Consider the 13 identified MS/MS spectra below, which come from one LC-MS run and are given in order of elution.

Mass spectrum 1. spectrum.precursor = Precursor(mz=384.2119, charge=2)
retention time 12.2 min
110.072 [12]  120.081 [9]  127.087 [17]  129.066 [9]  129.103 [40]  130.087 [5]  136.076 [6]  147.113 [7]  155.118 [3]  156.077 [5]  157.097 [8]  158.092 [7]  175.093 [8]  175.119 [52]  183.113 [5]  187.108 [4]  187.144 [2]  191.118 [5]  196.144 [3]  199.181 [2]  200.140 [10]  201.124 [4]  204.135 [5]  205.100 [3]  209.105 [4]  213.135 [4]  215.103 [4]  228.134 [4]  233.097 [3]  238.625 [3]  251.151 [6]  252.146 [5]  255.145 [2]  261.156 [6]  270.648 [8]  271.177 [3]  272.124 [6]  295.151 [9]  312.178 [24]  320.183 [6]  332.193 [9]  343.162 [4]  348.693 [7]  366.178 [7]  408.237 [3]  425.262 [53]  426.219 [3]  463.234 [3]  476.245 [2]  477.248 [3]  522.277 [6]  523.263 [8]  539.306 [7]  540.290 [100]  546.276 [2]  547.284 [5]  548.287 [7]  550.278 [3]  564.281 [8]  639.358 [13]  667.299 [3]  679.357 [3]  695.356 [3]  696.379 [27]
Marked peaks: 175.119 y1 +R; 312.178 y2 +H; 425.262 y3 +L; 540.290 y4 +D; 270.648 y4 2+; 639.358 y5 +V; 320.183 y5 2+; 696.379 y6 +G; 348.693 y6 2+; 129.066 b2 +AG; 228.134 b3 +V; 343.162 b4 +D; 158.092 y1-NH3; 295.151 y2-NH3; 408.237 y3-NH3; 522.277 y4-H2O; 523.263 y4-NH3; 679.357 y6-NH3; 200.140 a3; 129.103 int. GV-CO; 157.097 int. GV; 187.108 int. VD-CO; 215.103 int. VD; 251.151 int. LH; 272.124 int. GVD; 366.178 int. DLH; 110.072 imm H
Proposed sequence: AGVDLHR
Match probability: 99%
Close rivals: none close

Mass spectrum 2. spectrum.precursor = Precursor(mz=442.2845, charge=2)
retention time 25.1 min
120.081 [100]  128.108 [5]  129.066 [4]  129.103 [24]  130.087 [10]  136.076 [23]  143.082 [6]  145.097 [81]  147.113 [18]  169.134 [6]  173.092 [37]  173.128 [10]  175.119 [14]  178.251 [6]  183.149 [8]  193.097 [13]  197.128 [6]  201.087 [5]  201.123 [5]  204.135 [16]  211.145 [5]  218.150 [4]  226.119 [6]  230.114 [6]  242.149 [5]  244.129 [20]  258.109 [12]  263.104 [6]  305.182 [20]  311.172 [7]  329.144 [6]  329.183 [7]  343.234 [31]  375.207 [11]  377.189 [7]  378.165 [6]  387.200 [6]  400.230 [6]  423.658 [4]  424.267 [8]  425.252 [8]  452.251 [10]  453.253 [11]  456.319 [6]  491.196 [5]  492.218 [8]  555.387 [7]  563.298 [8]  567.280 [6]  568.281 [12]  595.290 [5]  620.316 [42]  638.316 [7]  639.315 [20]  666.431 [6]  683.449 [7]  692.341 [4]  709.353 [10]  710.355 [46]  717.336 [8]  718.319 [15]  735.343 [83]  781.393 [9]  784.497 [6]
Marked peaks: 147.113 y1 +K; 343.234 y3 +PV; 456.319 y4 +I; 555.387 y5 +V; 683.449 y6 +Q; 784.497 y7 +T; 201.123 b2 +VT; 329.183 b3 +Q; 129.103 y1-H2O; 130.087 y1-NH3; 311.172 b3-H2O; 173.128 a2
Proposed sequence: VTQVIPVK
Match probability: 90%
Close rivals: none close

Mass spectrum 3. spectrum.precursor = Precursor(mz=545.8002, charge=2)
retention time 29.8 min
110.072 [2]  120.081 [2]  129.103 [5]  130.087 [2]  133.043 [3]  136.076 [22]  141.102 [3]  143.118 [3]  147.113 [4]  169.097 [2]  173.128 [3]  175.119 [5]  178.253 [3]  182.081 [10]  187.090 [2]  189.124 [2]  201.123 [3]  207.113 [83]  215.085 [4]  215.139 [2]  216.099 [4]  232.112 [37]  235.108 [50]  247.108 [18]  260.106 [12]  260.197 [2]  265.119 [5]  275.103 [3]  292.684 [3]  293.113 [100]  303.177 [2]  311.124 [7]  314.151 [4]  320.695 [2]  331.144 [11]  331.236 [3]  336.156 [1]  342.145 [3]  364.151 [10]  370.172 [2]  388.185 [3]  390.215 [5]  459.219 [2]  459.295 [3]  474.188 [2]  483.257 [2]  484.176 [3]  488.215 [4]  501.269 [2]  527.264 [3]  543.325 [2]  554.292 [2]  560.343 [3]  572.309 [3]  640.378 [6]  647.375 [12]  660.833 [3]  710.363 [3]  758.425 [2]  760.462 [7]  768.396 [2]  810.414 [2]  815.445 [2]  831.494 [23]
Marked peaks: 147.113 y1 +K; 260.197 y2 +I; 331.236 y3 +A; 459.295 y5 +GA; 560.343 y6 +T; 647.375 y7 +S; 760.462 y8 +I; 831.494 y9 +A; 260.106 b2 +C(cam)V; 331.144 b3 +A; 129.103 y1-H2O; 130.087 y1-NH3; 133.043 a1; 232.112 a2
Proposed sequence: C(cam)VAISTGAAIK
Match probability: 99%
Close rivals: none close

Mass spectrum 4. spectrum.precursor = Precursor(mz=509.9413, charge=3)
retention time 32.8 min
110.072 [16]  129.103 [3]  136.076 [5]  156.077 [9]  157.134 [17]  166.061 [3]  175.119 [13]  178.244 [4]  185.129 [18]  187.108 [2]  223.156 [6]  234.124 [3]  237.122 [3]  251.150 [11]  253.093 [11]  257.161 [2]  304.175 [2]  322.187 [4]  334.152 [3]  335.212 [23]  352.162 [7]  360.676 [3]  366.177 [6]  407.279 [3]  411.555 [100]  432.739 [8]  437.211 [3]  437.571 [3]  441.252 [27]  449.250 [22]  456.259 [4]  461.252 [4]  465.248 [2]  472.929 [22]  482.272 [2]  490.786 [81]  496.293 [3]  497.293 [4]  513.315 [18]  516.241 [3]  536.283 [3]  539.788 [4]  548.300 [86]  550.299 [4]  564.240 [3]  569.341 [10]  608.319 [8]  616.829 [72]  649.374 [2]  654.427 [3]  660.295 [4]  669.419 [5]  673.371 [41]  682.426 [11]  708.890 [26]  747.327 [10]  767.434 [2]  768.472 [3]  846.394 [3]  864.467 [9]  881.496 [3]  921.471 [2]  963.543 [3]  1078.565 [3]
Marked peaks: 175.119 y1 +R; 516.241 y4 +PED; 660.295 y6 +GS; 747.327 y7 +S; 846.394 y8 +V; 456.259 b4; 569.341 b5 +I; 682.426 b6 +L; 654.427 a6
Proposed sequence: RAEVILVSGSPEDR
Match probability: 90%
Close rivals: none close
Apparently also in the isolation window: IALHDVPDRPGIAR, 3+, precursor 510.62. Ions: 185.129 b2; 513.315 y5; 550.299 b5; 669.419 y6; 881.496 y8

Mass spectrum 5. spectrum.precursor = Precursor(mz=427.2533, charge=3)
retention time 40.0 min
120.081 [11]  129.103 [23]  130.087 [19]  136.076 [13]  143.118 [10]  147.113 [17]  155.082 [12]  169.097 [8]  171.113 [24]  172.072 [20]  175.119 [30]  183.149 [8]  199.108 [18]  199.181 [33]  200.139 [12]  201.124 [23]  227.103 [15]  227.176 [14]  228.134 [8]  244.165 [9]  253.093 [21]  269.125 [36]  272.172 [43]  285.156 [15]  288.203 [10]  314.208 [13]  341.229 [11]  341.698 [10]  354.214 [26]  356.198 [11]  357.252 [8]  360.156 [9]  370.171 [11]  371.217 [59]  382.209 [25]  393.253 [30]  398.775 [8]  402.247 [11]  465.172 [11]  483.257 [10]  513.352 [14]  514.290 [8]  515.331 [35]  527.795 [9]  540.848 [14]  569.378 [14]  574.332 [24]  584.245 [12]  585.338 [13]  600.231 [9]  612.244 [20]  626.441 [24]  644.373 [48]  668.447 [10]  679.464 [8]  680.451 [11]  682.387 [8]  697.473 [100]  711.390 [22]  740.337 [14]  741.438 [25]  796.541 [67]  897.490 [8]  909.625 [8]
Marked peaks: 175.119 y1 +R; 574.332 y6; 711.390 y7 +H; 356.198 y7 2+; 897.490 y9 +SV; 227.176 b2 +IL; 199.181 a2
Proposed sequence: ILGVSVHSVAAAR
Match probability: 90%
Close rivals: none close
Apparently also in the isolation window: TPGNIVAIRPLK, 3+, precursor 426.93. Ions: 147.113 y1; 199.108 b2; 357.252 y3; 370.171 b4; 483.257 b5; 513.352 y4; 697.473 y6; 796.541 y7; 909.625 y8

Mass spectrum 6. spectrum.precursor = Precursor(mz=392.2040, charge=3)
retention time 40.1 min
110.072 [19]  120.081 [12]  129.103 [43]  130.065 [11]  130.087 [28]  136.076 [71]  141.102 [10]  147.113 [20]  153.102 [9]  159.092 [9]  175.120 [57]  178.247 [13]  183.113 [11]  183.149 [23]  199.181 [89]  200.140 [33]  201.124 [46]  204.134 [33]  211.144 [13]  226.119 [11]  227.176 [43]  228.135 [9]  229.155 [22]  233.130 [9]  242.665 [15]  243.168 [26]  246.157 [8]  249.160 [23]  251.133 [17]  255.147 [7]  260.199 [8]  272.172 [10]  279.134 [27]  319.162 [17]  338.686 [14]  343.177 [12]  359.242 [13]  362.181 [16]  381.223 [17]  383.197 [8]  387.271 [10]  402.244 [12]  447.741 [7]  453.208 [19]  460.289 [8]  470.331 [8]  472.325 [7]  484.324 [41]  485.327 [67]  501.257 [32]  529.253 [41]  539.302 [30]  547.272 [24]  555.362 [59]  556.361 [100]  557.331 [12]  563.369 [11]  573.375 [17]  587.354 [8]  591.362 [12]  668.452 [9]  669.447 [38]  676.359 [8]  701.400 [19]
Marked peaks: 147.113 y1 +K; 204.134 y2 +G; 319.162 y3 +D; 547.272 y5 +DL; 343.177 b3 +REG; 529.253 b4 +W; 129.103 y1-H2O; 130.087 y1-NH3; 501.257 a4; 159.092 imm W
Proposed sequence: REGWVDLDGK
Match probability: 90%
Close rivals: none close

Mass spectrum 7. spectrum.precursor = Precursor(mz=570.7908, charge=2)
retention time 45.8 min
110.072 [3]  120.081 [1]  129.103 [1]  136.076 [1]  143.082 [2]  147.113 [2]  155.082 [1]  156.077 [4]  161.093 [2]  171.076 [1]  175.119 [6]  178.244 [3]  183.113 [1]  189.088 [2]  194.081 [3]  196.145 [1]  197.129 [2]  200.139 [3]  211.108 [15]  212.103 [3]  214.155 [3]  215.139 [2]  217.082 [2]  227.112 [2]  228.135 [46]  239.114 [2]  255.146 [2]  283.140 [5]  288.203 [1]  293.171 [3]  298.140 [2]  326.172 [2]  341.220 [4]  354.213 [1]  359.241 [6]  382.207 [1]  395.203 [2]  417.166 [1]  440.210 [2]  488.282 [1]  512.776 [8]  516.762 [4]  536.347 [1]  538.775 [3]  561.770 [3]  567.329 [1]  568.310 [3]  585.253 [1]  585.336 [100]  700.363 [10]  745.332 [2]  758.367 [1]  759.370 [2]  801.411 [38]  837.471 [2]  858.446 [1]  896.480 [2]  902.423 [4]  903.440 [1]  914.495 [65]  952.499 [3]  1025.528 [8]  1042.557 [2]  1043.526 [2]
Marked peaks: 147.113 y1 +K; 536.347 y4 +YLI; 837.471 y7 +SDV; 952.499 y8 +D; 189.088 b2 +ST; 129.103 y1-H2O; 171.076 b2-H2O; 161.093 a2; 136.076 imm Y
Proposed sequence: STDSDVYLIK
Match probability: 90%
Close rivals: none close
Apparently also in the isolation window: VQITDPEALR, 2+, precursor 571.31. Ions: 175.119 y1; 228.135 b2; 288.203 y2; 341.220 b3; 359.241 y3; 488.282 y4; 585.336 y5; 700.363 y6; 801.411 y7; 914.495 y8; 1042.557 y9

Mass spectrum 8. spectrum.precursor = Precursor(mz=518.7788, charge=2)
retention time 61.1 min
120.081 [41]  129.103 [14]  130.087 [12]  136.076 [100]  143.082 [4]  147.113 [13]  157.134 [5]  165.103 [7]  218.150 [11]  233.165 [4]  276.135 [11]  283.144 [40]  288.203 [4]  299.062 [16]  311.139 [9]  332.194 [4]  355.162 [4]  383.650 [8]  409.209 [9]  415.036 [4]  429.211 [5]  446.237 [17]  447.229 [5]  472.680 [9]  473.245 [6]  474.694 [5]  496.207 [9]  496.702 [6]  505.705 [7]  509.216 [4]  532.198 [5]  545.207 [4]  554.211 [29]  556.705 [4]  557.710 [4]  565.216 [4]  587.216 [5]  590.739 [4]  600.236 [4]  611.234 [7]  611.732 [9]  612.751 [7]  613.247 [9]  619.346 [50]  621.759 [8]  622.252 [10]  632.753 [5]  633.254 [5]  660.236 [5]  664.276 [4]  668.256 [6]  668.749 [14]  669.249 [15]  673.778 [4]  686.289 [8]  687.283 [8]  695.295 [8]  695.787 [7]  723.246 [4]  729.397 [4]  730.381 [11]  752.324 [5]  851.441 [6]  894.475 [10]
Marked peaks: 147.113 y1 +K; 409.209 y3 +FD; 619.346 y5 +PL; 894.475 y7 +FQ; 143.082 b2 +AA; 129.103 y1-H2O; 130.087 y1-NH3; 729.397 y6-H2O; 730.381 y6-NH3; 120.081 imm F
Proposed sequence: AAFQPLFDK
Match probability: 99%
Close rivals: none close

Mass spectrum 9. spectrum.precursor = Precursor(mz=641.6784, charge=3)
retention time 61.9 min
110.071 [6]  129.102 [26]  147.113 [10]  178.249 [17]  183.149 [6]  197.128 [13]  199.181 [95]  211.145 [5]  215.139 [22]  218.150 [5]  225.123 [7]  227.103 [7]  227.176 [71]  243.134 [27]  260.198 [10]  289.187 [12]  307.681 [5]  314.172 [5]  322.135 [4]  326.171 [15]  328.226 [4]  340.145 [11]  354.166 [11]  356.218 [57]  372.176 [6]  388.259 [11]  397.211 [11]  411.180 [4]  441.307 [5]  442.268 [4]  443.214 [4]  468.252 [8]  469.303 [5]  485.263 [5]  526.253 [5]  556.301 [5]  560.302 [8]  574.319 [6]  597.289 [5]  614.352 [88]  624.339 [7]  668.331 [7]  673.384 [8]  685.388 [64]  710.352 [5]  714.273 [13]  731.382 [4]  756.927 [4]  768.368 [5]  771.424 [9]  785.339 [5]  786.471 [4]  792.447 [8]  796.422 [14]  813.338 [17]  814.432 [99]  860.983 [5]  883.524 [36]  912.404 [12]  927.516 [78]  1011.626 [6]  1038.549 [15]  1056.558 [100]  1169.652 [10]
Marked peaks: 147.113 y1 +K; 260.198 y2 +I; 560.302 y6; 673.384 y7 +L; 786.471 y8 +L; 883.524 y9 +P; 442.268 y9 2+; 1011.626 y10 +K; 756.927 y15 2+; 792.447 y16 2+ +A; 860.983 y17 2+ +H; 574.319 y17 3+; 340.145 b3 +AMH; 411.180 b4 +A; 714.273 b7 +GMD; 813.338 b8 +V; 912.404 b9 +V; 129.102 y1-H2O; 322.135 b3-H2O; 785.339 a8; 110.071 imm H
Proposed sequence: AMHAGMDVVKPLLAGGDIK
Match probability: 90%
Close rivals: none close
Apparently also in the isolation window: LLEIEAPEVAAK, 2+, precursor 641.87. Ions: 218.150 y2; 227.176 b2; 289.187 y3; 356.218 b3; 388.259 y4; 469.303 b4; 614.352 y6; 685.388 y7; 814.432 y8; 927.516 y9; 1056.558 y10

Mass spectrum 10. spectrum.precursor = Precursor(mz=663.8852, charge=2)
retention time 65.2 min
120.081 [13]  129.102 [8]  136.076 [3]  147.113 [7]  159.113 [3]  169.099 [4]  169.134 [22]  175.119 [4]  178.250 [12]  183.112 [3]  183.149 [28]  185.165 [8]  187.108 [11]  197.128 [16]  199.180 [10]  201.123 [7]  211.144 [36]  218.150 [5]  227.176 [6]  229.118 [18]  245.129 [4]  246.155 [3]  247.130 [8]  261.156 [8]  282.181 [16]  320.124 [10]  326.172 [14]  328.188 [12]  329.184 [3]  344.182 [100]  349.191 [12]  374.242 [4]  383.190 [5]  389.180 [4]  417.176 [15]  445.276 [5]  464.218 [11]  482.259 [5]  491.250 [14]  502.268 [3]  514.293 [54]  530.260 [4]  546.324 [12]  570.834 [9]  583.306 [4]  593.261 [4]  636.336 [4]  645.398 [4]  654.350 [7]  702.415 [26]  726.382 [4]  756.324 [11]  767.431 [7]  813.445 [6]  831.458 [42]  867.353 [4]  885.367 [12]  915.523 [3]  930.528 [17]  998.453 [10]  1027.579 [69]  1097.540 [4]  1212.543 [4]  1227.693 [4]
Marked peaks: 147.113 y1 +K; 261.156 y2 +N; 374.242 y3 +L; 445.276 y4 +A; 546.324 y5 +T; 645.398 y6 +V; 702.415 y7 +G; 831.458 y8 +E; 930.528 y9 +V; 1027.579 y10 +P; 514.293 y10 2+; 570.834 y11 2+ +L; 1227.693 y12 +S; 187.108 b2 +VS; 129.102 y1-H2O; 813.445 y8-H2O; 169.099 b2-H2O; 282.181 b3-H2O; 159.113 a2; 326.172 int. PVE; 329.184 int. GVTA; 383.190 int. PVEG; 482.259 int. PVEGV; 583.306 int. PVEGVT
Proposed sequence: VSLPVEGVTALNK
Match probability: 99%
Close rivals: none close
Apparently also in the isolation window: IDVIEYEDMAK, 2+, precursor 663.32. Ions: 218.150 y2; 229.118 b2; 328.188 b3; 349.191 y3; 464.218 y4; 593.261 y5; 756.324 y6; 885.367 y7; 998.453 y8; 1212.543 y10

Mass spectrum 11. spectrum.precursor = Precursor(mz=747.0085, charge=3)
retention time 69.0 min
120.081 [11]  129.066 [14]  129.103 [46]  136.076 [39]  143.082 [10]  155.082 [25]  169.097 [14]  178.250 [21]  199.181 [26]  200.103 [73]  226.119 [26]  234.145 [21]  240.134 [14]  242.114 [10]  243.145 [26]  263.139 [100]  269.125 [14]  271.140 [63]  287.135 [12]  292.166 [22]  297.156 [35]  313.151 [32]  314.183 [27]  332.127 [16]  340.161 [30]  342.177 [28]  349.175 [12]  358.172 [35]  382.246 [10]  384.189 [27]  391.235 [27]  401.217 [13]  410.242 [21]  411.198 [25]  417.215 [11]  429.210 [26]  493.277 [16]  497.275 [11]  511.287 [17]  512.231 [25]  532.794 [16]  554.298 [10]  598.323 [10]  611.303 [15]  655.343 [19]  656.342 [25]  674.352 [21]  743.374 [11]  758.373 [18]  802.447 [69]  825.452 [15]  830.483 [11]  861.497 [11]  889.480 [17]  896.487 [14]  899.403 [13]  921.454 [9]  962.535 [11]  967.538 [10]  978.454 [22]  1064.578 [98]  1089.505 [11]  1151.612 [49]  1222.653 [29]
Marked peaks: 234.145 y2 +SK; 349.175 y3 +D; 512.231 y4 +Y; 611.303 y5 +V; 758.373 y6 +F; 921.454 y7 +Y; 978.454 y8 +G; 899.403 b8; 129.103 y1-H2O; 297.156 y5-H2O 2+; 1089.505 y9-NH3; 199.181 a2; 120.081 imm F; 136.076 imm Y
Proposed sequence: IIGDHTDM(ox)YAQGYFVYDSK
Match probability: 90%
Close rivals: none close

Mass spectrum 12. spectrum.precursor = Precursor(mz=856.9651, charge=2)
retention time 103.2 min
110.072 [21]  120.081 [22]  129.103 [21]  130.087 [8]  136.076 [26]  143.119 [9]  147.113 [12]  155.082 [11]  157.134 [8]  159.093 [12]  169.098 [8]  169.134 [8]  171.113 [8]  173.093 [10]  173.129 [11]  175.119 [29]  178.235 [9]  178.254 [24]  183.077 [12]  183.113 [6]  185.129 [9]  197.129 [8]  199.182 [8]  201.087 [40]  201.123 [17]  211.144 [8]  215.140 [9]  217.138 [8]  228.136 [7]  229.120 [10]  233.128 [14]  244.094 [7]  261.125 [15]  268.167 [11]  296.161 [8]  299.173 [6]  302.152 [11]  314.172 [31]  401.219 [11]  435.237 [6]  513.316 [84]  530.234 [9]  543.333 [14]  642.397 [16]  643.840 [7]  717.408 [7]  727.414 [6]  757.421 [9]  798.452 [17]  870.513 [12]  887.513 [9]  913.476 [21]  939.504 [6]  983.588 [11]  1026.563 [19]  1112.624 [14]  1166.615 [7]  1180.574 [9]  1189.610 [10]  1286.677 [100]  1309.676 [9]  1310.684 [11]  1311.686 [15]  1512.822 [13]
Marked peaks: 175.119 y1 +R; 513.316 y5; 727.414 y7 +VD; 798.452 y8 +A; 913.476 y9 +D; 1026.563 y10 +L; 1189.610 y11 +Y; 1286.677 y12 +P; 643.840 y12 2+; 201.087 b2 +EA; 314.172 b3 +I; 183.077 b2-H2O; 296.161 b3-H2O; 173.093 a2; 143.119 int. AV-CO; 157.134 int. AI-CO; 169.134 int. PV-CO; 171.113 int. AV; 185.129 int. AI; 197.129 int. PV; 201.123 int. LD-CO; 211.144 int. IP; 229.120 int. LD; 233.128 int. PY-CO; 261.125 int. PY; 268.167 int. PVA; 136.076 imm Y
Proposed sequence: EAIIPYLDAVDPVAAR
Match probability: 99%
Close rivals: none close

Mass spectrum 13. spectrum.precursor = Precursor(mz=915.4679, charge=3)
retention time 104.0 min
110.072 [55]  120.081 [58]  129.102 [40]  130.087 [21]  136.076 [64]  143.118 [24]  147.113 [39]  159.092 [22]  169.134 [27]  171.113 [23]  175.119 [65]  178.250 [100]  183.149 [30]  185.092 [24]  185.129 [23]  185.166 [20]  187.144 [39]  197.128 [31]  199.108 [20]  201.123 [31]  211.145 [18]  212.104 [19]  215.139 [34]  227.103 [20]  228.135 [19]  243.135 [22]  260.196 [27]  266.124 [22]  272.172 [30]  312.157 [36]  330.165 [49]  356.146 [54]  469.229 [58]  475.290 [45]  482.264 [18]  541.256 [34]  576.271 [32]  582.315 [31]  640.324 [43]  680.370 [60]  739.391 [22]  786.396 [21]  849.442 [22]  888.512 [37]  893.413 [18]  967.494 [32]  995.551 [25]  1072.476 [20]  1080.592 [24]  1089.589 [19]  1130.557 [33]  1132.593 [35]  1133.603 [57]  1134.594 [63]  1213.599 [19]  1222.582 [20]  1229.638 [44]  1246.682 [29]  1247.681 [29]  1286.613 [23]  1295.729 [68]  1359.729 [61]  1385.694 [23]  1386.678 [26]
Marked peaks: 147.113 y1 +K; 260.196 y2 +L; 475.290 y4 +SQ; 888.512 y8; 1359.729 y13; 680.370 y13 2+; 215.139 b2 +IT; 330.165 b3 +D; 893.413 b7; 1286.613 b10 +QHQ; 129.102 y1-H2O; 130.087 y1-NH3; 1295.729 y13-CH4SO; 1133.603 y20-H2O 2+; 197.128 b2-H2O; 312.157 b3-H2O; 187.144 a2; 212.104 int. PGG; 110.072 imm H; 120.081 imm F; 159.092 imm W
Proposed sequence: ITDMWVFQHQVPGGM(ox)ISNLVSQLK
Match probability: 85%
Close rivals: none close

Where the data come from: The sample under study is from Moorella thermoacetica ATCC 39073. Proteomics of the Moorella thermoacetica-CdS photosynthetic biohybrid system, aiming to clarify electron transport, CO2 fixation and energy production. Sample conditions: strain: ATCC 39073. Protease used: trypsin. Instrument: Orbitrap Fusion Lumos, HCD.